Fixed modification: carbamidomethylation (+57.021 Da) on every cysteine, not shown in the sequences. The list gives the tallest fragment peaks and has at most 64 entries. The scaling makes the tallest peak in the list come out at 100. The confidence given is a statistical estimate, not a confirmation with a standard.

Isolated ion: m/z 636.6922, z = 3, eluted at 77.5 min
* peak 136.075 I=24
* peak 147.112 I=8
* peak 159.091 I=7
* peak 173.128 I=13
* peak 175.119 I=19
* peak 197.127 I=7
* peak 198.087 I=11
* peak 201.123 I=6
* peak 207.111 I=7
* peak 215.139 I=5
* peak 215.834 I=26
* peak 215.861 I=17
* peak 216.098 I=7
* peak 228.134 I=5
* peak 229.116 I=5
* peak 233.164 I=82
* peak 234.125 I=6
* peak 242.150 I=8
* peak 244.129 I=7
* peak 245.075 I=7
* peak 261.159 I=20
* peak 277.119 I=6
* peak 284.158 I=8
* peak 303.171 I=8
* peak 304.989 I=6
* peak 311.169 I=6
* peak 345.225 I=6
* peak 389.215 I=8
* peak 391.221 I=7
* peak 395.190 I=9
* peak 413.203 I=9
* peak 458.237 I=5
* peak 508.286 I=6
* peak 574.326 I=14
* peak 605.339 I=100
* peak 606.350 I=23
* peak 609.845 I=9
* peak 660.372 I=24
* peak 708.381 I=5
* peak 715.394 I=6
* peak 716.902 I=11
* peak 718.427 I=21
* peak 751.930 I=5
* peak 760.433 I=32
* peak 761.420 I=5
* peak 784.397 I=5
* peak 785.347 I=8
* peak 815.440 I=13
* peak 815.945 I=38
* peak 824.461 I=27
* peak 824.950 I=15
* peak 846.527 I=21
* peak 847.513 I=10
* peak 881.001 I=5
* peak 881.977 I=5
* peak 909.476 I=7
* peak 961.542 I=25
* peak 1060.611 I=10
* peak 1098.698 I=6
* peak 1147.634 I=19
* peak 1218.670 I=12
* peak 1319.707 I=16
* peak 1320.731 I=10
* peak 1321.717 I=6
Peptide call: FLQSITASVDKIPYGIR
Confidence: 99%
Formula: C88H142N22O25 | Monoisotopic mass: 1907.0516 Da | Mass error: +1.6 ppm | Matched intensity: 72% | Cleavages seen: 15 of 16 | Order not fixed by the main ion series: G15-I16
Interpreted peaks:
ion	m/z
y1	175.119
y3	345.225
y4	508.286
y5	605.339
y5(2+)	303.171
y6	718.427
y7	846.527
y8	961.542
y9	1060.611
y10	1147.634
y10(2+)	574.326
y11	1218.670
y11(2+)	609.845
y12	1319.707
y12(2+)	660.372
y13(2+)	716.902
y14(2+)	760.433
y15(2+)	824.461
y16(2+)	881.001
b2	261.159
b3	389.215
b7	761.420
y15-H2O(2+)	815.440
y15-NH3(2+)	815.945
b4-H2O	458.237
a2	233.164
int(SI-CO)	173.128
int(IT-H2O)	197.127
int(QS-H2O)	198.087
int(SI)	201.123
int(IT)	215.139
int(QS)	216.098
int(LQ)	242.150
int(DK)	244.129
imm(Y)	136.075

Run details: The protein sample was treated with trypsin for digestion. The fragmentation method was HCD, and the measurements were made on Q Exactive HF-X.